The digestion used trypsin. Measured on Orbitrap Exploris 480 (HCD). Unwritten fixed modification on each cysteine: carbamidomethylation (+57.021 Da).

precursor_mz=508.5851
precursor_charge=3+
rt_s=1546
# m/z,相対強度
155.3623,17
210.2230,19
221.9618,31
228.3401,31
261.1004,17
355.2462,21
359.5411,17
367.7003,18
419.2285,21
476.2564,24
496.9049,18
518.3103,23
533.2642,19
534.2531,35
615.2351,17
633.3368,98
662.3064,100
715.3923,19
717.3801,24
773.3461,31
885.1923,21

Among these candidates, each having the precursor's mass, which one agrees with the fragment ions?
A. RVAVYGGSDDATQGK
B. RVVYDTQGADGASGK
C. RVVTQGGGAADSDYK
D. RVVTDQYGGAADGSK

B fits best.

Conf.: 99%
Peak annotations: 355.2462 b3, 367.7003 b6++, 419.2285 y5, 518.3103 b4, 534.2531 y6, 633.3368 b5, 662.3064 y8, 773.3461 y9-NH3